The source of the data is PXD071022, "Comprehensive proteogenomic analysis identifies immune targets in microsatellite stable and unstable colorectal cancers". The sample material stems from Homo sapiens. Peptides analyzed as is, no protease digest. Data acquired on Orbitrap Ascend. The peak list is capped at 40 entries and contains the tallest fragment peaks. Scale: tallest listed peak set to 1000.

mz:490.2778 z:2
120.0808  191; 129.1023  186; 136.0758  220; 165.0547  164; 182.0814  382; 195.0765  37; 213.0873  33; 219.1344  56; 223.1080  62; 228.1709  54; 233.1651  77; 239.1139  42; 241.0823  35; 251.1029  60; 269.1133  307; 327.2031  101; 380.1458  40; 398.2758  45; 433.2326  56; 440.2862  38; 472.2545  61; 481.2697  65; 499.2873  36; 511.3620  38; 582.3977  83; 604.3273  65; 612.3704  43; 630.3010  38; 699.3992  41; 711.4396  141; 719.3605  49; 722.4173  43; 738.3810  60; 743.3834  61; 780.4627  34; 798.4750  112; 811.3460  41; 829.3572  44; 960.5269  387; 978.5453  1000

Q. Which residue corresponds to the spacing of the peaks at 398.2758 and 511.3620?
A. Observed 113.0862, residue mass 113.0841, matched to leucine or isoleucine (L/I).

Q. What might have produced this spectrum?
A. VKAVLAESY
Assignment confidence: 0.99
Runners-up: none close

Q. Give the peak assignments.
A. y1 at 182.0814, y2 at 269.1133, b2 at 228.1709, b4 at 398.2758, b5 at 511.3620, b6 at 582.3977, b7 at 711.4396, b8 at 798.4750, y2-18 at 251.1029, y3-18 at 380.1458, b8-18 at 780.4627, precursor-18^2 at 481.2697, imm(Y) at 136.0758

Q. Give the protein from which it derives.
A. Iron-responsive element-binding protein 2 (IREB2, P48200), residues 867 to 875.

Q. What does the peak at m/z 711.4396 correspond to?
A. At m/z 711.4396 the ion is b7, which denotes the first 7 residues (VKAVLAE), charge 1+.